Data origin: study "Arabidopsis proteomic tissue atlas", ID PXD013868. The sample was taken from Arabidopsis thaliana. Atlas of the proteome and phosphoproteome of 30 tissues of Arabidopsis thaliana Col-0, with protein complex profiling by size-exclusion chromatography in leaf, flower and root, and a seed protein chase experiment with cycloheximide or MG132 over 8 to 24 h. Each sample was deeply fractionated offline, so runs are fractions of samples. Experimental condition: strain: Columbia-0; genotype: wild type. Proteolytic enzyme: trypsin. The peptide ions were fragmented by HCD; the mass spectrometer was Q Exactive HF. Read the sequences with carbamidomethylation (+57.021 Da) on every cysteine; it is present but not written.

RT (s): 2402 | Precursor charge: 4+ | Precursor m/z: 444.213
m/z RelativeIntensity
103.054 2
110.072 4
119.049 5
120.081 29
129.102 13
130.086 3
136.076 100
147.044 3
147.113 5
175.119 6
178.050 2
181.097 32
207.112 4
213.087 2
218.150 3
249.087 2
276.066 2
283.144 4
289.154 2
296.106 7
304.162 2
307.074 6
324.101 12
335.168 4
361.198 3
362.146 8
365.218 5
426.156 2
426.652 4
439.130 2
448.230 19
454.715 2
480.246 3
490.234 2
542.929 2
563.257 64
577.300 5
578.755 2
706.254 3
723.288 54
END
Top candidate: FYKEEEKNEPDFAK
How sure: fairly confident
Molecular formula: C81H116N18O27; Bond coverage: 6 of 13; Precursor neutral mass: 1772.823 Da; Residues whose order the peaks leave open: Y2-E9
Assignments: imm F = 120.081, y1-H2O = 129.102, y1-NH3 = 130.086, imm Y = 136.076, y1 = 147.113, y2 = 218.150, a2 = 283.144, y5²⁺ = 289.154, y3 = 365.218, y4 = 480.246, y13³⁺ = 542.929, y5 = 577.300